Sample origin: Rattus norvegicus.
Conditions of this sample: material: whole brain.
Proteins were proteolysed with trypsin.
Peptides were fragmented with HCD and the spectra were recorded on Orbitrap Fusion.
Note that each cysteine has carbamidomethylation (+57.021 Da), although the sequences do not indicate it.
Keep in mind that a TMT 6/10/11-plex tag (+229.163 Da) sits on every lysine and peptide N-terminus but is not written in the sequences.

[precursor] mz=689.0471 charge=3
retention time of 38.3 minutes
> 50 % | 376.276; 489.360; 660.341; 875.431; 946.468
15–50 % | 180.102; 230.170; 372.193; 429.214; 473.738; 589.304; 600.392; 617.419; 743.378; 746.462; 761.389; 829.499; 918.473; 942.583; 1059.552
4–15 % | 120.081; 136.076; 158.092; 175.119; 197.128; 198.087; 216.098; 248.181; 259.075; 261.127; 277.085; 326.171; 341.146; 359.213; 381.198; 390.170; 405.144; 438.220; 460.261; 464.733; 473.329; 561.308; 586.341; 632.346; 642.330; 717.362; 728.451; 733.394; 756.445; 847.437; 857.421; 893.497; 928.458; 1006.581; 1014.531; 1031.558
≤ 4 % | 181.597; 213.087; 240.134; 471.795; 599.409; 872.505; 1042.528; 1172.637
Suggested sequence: ETEATNAILM[Oxidation]EQIK 0.99
Modified residues: oxidation on M10 | Calculated mass: 2064.1179 Da | Matched intensity: 78% | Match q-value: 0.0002 | Source protein: GRIP and coiled-coil domain-containing protein 2 (Gcc2, D3ZZL9) | Position in protein: 1576-1589 | Protein's organism: Rattus norvegicus | Observed mass: 2064.119 Da
Matched peaks:
m/z 198.087: int TN-H2O
m/z 216.098: int TN
m/z 230.170: tag ion
m/z 259.075: int M[Oxidation]E-H2O
m/z 261.127: int LM[Oxidation]
m/z 277.085: int M[Oxidation]E
m/z 359.213: b1
m/z 376.276: y1
m/z 390.170: int LM[Oxidation]E
m/z 405.144: int M[Oxidation]EQ
m/z 460.261: b2
m/z 489.360: y2
m/z 561.308: a3
m/z 589.304: b3
m/z 599.409: y3-H2O
m/z 600.392: y3-NH3
m/z 617.419: y3
m/z 632.346: a4
m/z 642.330: b4-H2O
m/z 660.341: b4
m/z 728.451: y4-H2O
m/z 733.394: a5
m/z 743.378: b5-H2O
m/z 746.462: y4
m/z 761.389: b5
m/z 829.499: y5-CH4SO
m/z 847.437: a6
m/z 857.421: b6-H2O
m/z 875.431: b6
m/z 893.497: y5
m/z 918.473: a7
m/z 928.458: b7-H2O
m/z 942.583: y6-CH4SO
m/z 946.468: b7
m/z 1006.581: y6
m/z 1031.558: a8
m/z 1042.528: b8-NH3
m/z 1059.552: b8
m/z 1172.637: b9